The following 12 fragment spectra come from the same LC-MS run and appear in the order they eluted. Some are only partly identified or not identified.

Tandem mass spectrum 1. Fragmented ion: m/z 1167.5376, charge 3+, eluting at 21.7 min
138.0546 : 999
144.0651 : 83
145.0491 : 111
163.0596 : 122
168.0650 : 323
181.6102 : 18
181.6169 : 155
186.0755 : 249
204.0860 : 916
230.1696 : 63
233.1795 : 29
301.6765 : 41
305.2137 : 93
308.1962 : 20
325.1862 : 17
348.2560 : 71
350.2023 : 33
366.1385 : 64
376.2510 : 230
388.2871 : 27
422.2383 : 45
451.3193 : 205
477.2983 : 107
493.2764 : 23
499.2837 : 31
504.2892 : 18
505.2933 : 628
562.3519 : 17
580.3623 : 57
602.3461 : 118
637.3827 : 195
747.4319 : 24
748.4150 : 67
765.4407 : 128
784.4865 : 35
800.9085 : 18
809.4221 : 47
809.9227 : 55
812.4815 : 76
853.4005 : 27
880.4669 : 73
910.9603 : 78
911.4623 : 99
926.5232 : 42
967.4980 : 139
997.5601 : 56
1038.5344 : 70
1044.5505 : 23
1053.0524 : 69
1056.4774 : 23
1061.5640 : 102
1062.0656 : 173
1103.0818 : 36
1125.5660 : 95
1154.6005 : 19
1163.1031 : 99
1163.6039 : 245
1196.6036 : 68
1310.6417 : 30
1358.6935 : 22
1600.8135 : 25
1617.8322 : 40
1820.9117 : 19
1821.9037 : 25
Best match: [TMTpro]-AEPPLN[Glycan:HexNAc2Hex6]ASASDQGEK[TMTpro]
Confidence in the match: 90%
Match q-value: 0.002; Organism: Homo sapiens; Precursor neutral mass: 3499.591 Da; Order not shown by the fragments: P4-L5
Fragment matches:
HexNAc fragment oxonium 138.0546
HexNAc fragment oxonium 144.0651
HexNAc-2H2O oxonium 168.0650
HexNAc-H2O oxonium 186.0755
HexNAc oxonium 204.0860
intact tag 305.2137
int PPL 308.1962
int PLN 325.1862
a1 348.2560
HexHexNAc oxonium 366.1385
b1 376.2510
int PPLN 422.2383
y1 451.3193
a2 477.2983
int PPLNA 493.2764
b2 505.2933
y2-H2O 562.3519
y2 580.3623
b3 602.3461
y3 637.3827
y4-H2O 747.4319
y4-NH3 748.4150
y4 765.4407
a5 784.4865
y13-NH3++ 800.9085
y13++ 809.4221
y13++ 13C 809.9227
b5 812.4815
y5 880.4669
b6 926.5232
y6 967.4980
b7 997.5601
y7 1038.5344
Y0++ 1061.5640
Y0++ 13C 1062.0656
y8 1125.5660
Y1++ 1163.1031
Y1++ 13C 1163.6039
y9 1196.6036
y10 1310.6417
y13-NH3 1600.8135
y13 1617.8322

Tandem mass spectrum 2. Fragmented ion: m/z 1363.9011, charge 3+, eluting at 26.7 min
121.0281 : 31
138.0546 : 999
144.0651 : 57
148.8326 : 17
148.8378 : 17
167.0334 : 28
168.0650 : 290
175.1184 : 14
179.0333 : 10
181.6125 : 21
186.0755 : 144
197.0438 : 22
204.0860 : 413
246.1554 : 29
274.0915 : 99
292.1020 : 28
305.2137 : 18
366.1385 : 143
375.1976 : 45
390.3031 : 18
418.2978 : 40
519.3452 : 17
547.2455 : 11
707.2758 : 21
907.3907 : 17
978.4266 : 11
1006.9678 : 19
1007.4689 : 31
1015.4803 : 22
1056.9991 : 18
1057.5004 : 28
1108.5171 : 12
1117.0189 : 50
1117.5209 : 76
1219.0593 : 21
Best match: [TMTpro]-LTSC[Carbamidomethyl]ATNASIC[Carbamidomethyl]GDEAR plus an N-glycan near 2060 Da; its composition is open
Confidence in the match: 90%
Precursor neutral mass: 4088.681 Da
Fragment matches:
HexNAc fragment oxonium 138.0546
HexNAc fragment oxonium 144.0651
HexNAc-2H2O oxonium 168.0650
y1 175.1184
HexNAc-H2O oxonium 186.0755
HexNAc oxonium 204.0860
y2 246.1554
NeuAc-H2O oxonium 274.0915
NeuAc oxonium 292.1020
intact tag 305.2137
HexHexNAc oxonium 366.1385
y3 375.1976
a1 390.3031
b1 418.2978
b2 519.3452
y5 547.2455
y6 707.2758
y8 907.3907
y9 978.4266
Y0++ 1015.4803
Y1++ 1117.0189
Y1++ 13C 1117.5209

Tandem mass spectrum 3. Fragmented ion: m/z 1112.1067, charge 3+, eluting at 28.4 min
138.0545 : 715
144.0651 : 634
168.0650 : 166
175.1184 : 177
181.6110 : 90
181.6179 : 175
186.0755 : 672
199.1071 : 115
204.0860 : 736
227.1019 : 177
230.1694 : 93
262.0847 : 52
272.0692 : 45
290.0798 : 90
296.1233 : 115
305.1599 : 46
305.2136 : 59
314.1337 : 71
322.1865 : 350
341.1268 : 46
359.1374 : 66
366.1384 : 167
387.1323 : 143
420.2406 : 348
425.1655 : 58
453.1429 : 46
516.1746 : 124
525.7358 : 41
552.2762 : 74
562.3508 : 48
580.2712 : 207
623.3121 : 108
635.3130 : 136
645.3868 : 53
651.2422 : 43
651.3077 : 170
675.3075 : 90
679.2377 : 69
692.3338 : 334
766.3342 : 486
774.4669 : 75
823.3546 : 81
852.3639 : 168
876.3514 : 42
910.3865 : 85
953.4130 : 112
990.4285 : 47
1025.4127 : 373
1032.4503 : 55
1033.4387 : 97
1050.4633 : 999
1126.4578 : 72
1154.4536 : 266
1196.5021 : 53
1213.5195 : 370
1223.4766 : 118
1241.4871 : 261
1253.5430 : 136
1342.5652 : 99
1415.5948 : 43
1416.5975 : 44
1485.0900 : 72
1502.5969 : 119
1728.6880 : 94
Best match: [TMTpro]-DC[Carbamidomethyl]ADGSDESPEC[Carbamidomethyl]EYPTC[Carbamidomethyl]GPSEFR + O-linked sugar of composition HexNAc1Hex1 (+365.132 Da) (site open)
Confidence in the match: 90%
Precursor neutral mass: 3333.298 Da
Fragment matches:
HexNAc fragment oxonium 138.0545
HexNAc fragment oxonium 144.0651
HexNAc-2H2O oxonium 168.0650
y1 175.1184
HexNAc-H2O oxonium 186.0755
int PT 199.1071
HexNAc oxonium 204.0860
int PE 227.1019
int TC[Carbamidomethyl] 262.0847
int EC[Carbamidomethyl]-H2O 272.0692
int EC[Carbamidomethyl] 290.0798
int ESP-H2O 296.1233
y2-NH3 305.1599
intact tag 305.2136
int ESP 314.1337
y2 322.1865
int PTC[Carbamidomethyl]-H2O 341.1268
int PTC[Carbamidomethyl] 359.1374
HexHexNAc oxonium 366.1384
int PEC[Carbamidomethyl] 387.1323
b1 420.2406
int C[Carbamidomethyl]EY 453.1429
int PEC[Carbamidomethyl]E 516.1746
y9++ 525.7358
a2 552.2762
b2 580.2712
a3 623.3121
y5 635.3130
b3 651.3077
y6-NH3 675.3075
int PEC[Carbamidomethyl]EY 679.2377
y6 692.3338
b4 766.3342
b5 823.3546
y7 852.3639
b6 910.3865
y8 953.4130
b7 1025.4127
y9-H2O 1032.4503
y9-NH3 1033.4387
y9 1050.4633
a8 1126.4578
b8 1154.4536
y10-NH3 1196.5021
y10 1213.5195
b9-H2O 1223.4766
b9 1241.4871
y11 1342.5652
Y0++ 1485.0900
y12 1502.5969
y14 1728.6880

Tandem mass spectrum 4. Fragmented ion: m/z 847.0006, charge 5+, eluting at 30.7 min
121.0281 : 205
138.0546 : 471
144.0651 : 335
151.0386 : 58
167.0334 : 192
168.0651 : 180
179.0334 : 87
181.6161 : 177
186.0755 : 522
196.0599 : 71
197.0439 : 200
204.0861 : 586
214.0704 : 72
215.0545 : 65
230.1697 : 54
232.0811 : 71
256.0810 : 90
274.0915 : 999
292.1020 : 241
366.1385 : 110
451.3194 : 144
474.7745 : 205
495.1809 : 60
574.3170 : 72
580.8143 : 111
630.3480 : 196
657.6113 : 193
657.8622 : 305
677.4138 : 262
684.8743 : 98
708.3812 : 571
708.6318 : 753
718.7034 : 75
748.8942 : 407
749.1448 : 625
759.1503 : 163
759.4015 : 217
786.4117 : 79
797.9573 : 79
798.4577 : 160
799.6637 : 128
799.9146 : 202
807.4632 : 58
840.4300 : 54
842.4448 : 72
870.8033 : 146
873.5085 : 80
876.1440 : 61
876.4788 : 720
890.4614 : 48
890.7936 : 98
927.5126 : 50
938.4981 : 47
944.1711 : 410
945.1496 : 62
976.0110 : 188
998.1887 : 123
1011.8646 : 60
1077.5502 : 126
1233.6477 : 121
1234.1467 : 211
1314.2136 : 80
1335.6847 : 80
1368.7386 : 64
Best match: [TMTpro]-RVPSEAPPTEVPDRDPEK[TMTpro], carrying O-linked sugar of composition HexNAc2Hex2NeuAc3 (+1603.551 Da) at an undetermined site
Confidence in the match: 90%
Precursor neutral mass: 4229.967 Da
Fragment matches:
HexNAc fragment oxonium 138.0546
HexNAc fragment oxonium 144.0651
HexNAc-2H2O oxonium 168.0651
HexNAc-H2O oxonium 186.0755
HexNAc oxonium 204.0861
NeuAc-H2O oxonium 274.0915
NeuAc oxonium 292.1020
HexHexNAc oxonium 366.1385
y1 451.3194
y5++ 474.7745
y7++ 580.8143
y8++ 630.3480
Y0++++ 657.6113
Y0++++ 13C 657.8622
y3 677.4138
b10++ 684.8743
Y1++++ 708.3812
Y1++++ 13C 708.6318
y12++ 842.4448
b5 873.5085
Y0+++ 876.4788
b6-NH3 927.5126
Y1+++ 944.1711
b15++ 976.0110
Y0++ 1314.2136
b10 1368.7386

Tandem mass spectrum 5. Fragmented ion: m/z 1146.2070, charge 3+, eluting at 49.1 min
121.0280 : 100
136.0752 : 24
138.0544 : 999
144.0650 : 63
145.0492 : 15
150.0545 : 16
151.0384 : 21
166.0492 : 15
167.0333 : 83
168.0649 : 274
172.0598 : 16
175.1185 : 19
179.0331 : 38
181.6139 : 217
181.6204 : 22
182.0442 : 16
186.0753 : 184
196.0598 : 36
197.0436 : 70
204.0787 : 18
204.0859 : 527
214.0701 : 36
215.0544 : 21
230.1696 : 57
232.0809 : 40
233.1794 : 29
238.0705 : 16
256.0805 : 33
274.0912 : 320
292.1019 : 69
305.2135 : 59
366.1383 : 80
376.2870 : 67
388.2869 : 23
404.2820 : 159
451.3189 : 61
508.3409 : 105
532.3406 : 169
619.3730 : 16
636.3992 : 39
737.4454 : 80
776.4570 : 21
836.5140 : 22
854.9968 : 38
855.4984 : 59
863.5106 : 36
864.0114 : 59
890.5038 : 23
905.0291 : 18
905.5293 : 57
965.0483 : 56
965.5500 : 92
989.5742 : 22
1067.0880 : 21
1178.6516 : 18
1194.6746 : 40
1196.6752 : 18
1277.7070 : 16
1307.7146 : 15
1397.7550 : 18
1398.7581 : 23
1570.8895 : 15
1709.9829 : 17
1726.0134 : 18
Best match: [TMTpro]-VQPFN[Glycan:HexNAc3Hex5NeuAc1]VTQGK[TMTpro]
Confidence in the match: 90%
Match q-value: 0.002; Organism: Homo sapiens; Precursor neutral mass: 3435.599 Da; Order not shown by the fragments: P3-F4
Fragment matches:
HexNAc fragment oxonium 138.0544
HexNAc fragment oxonium 144.0650
HexNAc-2H2O oxonium 168.0649
HexNAc-H2O oxonium 186.0753
HexNAc oxonium 204.0859
NeuAc-H2O oxonium 274.0912
NeuAc oxonium 292.1019
intact tag 305.2135
HexHexNAc oxonium 366.1383
a1 376.2870
b1 404.2820
y1 451.3189
y2 508.3409
b2 532.3406
y3-NH3 619.3730
y3 636.3992
y4 737.4454
b4 776.4570
y5 836.5140
Y0++ 863.5106
Y0++ 13C 864.0114
b5 890.5038
Y1++ 965.0483
Y1++ 13C 965.5500
b6 989.5742
y8 1194.6746
Y0 1726.0134

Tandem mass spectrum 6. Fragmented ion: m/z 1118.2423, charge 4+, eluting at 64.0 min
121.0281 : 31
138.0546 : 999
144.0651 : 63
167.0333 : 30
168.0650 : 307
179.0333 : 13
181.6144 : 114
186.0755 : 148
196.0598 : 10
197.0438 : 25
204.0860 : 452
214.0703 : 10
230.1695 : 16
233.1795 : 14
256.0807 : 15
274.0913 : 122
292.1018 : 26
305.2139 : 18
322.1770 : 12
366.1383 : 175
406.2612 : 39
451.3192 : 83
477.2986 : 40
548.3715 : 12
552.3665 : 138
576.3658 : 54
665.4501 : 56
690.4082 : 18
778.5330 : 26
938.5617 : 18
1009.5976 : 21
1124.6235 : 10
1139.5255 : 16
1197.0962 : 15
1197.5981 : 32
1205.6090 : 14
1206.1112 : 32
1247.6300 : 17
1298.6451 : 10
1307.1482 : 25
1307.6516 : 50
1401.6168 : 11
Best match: [TMTpro]-TAVNC[Carbamidomethyl]SSDFDAC[Carbamidomethyl]LITK[TMTpro] plus an N-glycan near 2060 Da; its composition is open
Confidence in the match: 90%
Precursor neutral mass: 4468.940 Da
Fragment matches:
HexNAc fragment oxonium 138.0546
HexNAc fragment oxonium 144.0651
HexNAc-2H2O oxonium 168.0650
HexNAc-H2O oxonium 186.0755
HexNAc oxonium 204.0860
NeuAc-H2O oxonium 274.0913
NeuAc oxonium 292.1018
intact tag 305.2139
HexHexNAc oxonium 366.1383
b1 406.2612
y1 451.3192
b2 477.2986
a3 548.3715
y2 552.3665
b3 576.3658
y3 665.4501
b4 690.4082
y4 778.5330
y5 938.5617
y6 1009.5976
y7 1124.6235
b8 1139.5255
Y0++ 1205.6090
Y0++ 13C 1206.1112
Y1++ 1307.1482
Y1++ 13C 1307.6516
b10 1401.6168

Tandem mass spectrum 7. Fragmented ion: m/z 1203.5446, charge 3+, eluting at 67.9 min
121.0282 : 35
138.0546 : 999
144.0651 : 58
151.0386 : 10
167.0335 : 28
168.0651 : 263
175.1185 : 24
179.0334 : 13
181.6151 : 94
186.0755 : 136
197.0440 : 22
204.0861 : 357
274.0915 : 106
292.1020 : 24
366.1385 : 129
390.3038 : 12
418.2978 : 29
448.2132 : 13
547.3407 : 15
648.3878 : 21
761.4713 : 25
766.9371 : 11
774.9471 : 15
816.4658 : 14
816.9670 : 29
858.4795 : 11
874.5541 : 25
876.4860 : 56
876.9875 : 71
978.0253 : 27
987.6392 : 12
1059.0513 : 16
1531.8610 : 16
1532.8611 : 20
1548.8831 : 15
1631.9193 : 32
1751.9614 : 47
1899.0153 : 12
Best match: [TMTpro]-IETILLNGTDR plus an N-glycan near 2060 Da; its composition is open
Confidence in the match: 90%
Precursor neutral mass: 3607.612 Da
Fragment matches:
HexNAc fragment oxonium 138.0546
HexNAc fragment oxonium 144.0651
HexNAc-2H2O oxonium 168.0651
y1 175.1185
HexNAc-H2O oxonium 186.0755
HexNAc oxonium 204.0861
NeuAc-H2O oxonium 274.0915
NeuAc oxonium 292.1020
HexHexNAc oxonium 366.1385
a1 390.3038
b1 418.2978
y4 448.2132
b2 547.3407
b3 648.3878
b4 761.4713
Y0++ 774.9471
b5 874.5541
Y1++ 876.4860
Y1++ 13C 876.9875
Y2++ 978.0253
b6 987.6392
Y3++ 1059.0513
Y0 1548.8831
Y1 1751.9614

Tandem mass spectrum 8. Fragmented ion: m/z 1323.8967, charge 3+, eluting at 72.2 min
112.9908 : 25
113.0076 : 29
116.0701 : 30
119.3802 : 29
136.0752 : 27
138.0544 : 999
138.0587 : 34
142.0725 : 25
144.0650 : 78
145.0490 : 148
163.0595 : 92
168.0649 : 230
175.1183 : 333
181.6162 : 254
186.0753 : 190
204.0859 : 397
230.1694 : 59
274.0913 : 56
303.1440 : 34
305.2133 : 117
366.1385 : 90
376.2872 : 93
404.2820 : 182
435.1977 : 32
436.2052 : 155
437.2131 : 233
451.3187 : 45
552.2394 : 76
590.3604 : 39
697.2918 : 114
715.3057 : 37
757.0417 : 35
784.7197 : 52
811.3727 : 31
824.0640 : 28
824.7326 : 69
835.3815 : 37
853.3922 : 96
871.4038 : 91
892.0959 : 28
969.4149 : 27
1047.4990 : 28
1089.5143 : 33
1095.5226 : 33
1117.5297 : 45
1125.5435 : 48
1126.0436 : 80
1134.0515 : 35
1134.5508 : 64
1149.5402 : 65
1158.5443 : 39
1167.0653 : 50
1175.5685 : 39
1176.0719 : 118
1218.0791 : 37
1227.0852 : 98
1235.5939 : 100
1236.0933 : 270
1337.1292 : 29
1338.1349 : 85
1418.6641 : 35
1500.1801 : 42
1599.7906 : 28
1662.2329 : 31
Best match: [TMTpro]-VWN[Glycan:HexNAc2Hex8]STFIEDYRDFDR
Confidence in the match: 90%
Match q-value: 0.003; Organism: Homo sapiens; Precursor neutral mass: 3968.668 Da; Order not shown by the fragments: N3-D9, Y10-R11, F13-D14
Fragment matches:
Imm-Y 136.0752
HexNAc fragment oxonium 138.0544
HexNAc fragment oxonium 144.0650
HexNAc-2H2O oxonium 168.0649
y1 175.1183
HexNAc-H2O oxonium 186.0753
HexNAc oxonium 204.0859
intact tag 305.2133
HexHexNAc oxonium 366.1385
a1 376.2872
b1 404.2820
int DYR 435.1977
y6++ 436.2052
y3 437.2131
y4 552.2394
b2 590.3604
Y1+++ 824.0640
y6-H2O 853.3922
y6 871.4038
Y0++ 1134.0515
Y0++ 13C 1134.5508
Y1++ 1235.5939
Y1++ 13C 1236.0933
Y2++ 1337.1292

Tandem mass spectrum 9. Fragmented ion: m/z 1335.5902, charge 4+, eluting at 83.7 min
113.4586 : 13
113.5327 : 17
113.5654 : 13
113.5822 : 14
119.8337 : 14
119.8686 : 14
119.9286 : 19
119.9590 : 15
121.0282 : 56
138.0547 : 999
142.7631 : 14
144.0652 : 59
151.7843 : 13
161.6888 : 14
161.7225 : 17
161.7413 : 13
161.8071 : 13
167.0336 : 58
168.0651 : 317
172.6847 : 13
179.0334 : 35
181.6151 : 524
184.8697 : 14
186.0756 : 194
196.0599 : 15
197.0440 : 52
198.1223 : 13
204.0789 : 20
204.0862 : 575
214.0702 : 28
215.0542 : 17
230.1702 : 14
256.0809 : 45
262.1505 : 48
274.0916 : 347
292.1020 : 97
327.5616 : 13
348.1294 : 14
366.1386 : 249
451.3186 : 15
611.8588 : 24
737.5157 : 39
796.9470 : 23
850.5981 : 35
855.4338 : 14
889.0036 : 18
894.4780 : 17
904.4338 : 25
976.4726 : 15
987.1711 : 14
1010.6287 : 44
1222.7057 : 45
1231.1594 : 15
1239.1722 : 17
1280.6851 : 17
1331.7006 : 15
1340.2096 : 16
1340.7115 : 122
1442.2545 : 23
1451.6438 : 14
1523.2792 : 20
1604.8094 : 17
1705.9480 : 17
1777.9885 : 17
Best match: [TMTpro]-K[TMTpro]LC[Carbamidomethyl]PDC[Carbamidomethyl]PLLAPLN[Glycan:HexNAc5Hex6NeuAc3]DSR isolated at M+1
Confidence in the match: 90%
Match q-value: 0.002; Organism: Bos taurus; Precursor neutral mass: 5338.332 Da (M+1 peak); Order not shown by the fragments: P4-D5, C6-L8, P11-D14, S15-R16
Fragment matches:
HexNAc fragment oxonium 138.0547
HexNAc fragment oxonium 144.0652
HexNAc-2H2O oxonium 168.0651
HexNAc-H2O oxonium 186.0756
HexNAc oxonium 204.0862
y2 262.1505
NeuAc-H2O oxonium 274.0916
NeuAc oxonium 292.1020
HexHexNAc oxonium 366.1386
b5++ 611.8588
b1 737.5157
b8++ 796.9470
b2 850.5981
b10++ 889.0036
b3 1010.6287
b5 1222.7057
Y0++ 1239.1722
Y1++ 1340.7115
Y2++ 1442.2545
Y3++ 1523.2792
b9 1705.9480

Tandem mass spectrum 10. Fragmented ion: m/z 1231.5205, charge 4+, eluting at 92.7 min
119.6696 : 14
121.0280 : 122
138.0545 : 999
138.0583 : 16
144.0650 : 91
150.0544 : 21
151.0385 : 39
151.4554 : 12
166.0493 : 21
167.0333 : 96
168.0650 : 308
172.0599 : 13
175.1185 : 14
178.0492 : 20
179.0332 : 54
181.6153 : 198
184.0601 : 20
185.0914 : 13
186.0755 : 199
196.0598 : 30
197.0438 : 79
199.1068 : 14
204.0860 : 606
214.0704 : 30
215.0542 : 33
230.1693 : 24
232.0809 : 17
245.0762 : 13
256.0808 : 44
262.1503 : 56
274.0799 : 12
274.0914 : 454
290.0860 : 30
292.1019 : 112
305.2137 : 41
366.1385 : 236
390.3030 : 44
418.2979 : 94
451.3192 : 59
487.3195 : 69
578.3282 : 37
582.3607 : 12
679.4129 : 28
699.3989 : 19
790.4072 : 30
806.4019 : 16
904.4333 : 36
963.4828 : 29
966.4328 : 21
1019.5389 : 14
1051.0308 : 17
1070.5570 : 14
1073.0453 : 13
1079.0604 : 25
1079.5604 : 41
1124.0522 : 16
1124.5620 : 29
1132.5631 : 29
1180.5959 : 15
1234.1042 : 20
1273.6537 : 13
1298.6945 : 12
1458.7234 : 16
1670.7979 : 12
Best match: none found
Precursor neutral mass: 4922.053 Da

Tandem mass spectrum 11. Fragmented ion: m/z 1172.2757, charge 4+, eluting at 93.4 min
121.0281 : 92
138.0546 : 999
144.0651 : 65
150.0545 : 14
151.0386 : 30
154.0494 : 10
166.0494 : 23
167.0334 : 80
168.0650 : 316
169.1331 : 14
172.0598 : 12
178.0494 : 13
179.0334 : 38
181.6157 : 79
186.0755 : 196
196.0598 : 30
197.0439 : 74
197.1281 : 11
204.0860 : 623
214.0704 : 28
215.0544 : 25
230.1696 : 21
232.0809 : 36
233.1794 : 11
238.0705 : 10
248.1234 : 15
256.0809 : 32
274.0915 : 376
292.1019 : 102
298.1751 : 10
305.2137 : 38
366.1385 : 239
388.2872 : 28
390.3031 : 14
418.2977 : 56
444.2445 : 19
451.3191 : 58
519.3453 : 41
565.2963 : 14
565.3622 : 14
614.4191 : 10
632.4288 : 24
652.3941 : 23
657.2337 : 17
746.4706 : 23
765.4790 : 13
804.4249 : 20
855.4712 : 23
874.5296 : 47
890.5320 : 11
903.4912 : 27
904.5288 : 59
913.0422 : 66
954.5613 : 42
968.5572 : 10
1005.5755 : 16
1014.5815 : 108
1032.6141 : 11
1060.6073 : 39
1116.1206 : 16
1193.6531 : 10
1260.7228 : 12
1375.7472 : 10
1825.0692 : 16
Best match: [TMTpro]-LTINQWISN[Glycan:HexNAc5Hex6NeuAc3]K[TMTpro]
Confidence in the match: 90%
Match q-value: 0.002; Organism: Bos taurus; Precursor neutral mass: 4685.074 Da; Order not shown by the fragments: none
Fragment matches:
HexNAc fragment oxonium 138.0546
HexNAc fragment oxonium 144.0651
HexNAc-2H2O oxonium 168.0650
HexNAc-H2O oxonium 186.0755
HexNAc oxonium 204.0860
NeuAc-H2O oxonium 274.0915
NeuAc oxonium 292.1019
intact tag 305.2137
HexHexNAc oxonium 366.1385
a1 390.3031
b1 418.2977
y1 451.3191
b2 519.3453
y2 565.3622
b3-H2O 614.4191
b3 632.4288
y3 652.3941
HexHexNAcNeuAc oxonium 657.2337
b4 746.4706
y4 765.4790
b5 874.5296
Y0++ 913.0422
Y1++ 1014.5815
a6 1032.6141
b6 1060.6073
Y2++ 1116.1206
y7 1193.6531
b8 1260.7228
Y0 1825.0692

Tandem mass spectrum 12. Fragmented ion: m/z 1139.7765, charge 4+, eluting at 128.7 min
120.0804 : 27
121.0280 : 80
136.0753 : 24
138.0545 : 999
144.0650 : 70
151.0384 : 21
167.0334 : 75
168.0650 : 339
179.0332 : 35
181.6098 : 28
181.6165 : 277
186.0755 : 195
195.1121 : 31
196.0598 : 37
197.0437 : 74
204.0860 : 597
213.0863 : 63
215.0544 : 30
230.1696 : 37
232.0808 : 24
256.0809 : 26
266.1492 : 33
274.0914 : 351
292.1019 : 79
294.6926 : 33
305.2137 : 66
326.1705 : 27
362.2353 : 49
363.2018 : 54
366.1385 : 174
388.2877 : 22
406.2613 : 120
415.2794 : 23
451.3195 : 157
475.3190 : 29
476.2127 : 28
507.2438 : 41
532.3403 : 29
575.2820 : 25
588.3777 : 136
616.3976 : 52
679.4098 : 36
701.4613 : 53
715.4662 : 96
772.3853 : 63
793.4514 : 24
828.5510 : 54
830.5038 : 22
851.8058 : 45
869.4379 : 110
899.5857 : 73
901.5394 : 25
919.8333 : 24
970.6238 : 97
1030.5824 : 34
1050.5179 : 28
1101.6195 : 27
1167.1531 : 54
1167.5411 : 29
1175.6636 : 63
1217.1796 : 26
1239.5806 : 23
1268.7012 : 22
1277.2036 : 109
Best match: [TMTpro]-GLGFN[Glycan:HexNAc4Hex5NeuAc2]LTELAEAEIHK[TMTpro] isolated at M+1
Confidence in the match: 90%
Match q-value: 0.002; Organism: Bos taurus; Precursor neutral mass: 4555.077 Da (M+1 peak); Order not shown by the fragments: L6-L9
Fragment matches:
Imm-F 120.0804
HexNAc fragment oxonium 138.0545
HexNAc fragment oxonium 144.0650
HexNAc-2H2O oxonium 168.0650
HexNAc-H2O oxonium 186.0755
HexNAc oxonium 204.0860
NeuAc-H2O oxonium 274.0914
NeuAc oxonium 292.1019
y2++ 294.6926
intact tag 305.2137
b1 362.2353
HexHexNAc oxonium 366.1385
y1 451.3195
b2 475.3190
b3 532.3403
y2 588.3777
b4 679.4098
y3 701.4613
b5 793.4514
y4 830.5038
Y1+++ 851.8058
y5 901.5394
y6 1030.5824
y7 1101.6195
Y0++ 1175.6636
Y1++ 1277.2036

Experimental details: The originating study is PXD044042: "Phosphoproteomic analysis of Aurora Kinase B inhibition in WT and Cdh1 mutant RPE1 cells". The sample under study is from Homo sapiens. Sample details: strain: RPE1; material: cells; tmt mix: wild type and Cdh1 mutant, barasertib and untreated. Cleavage enzyme: trypsin. MS instrument: Orbitrap Eclipse | fragmentation: HCD.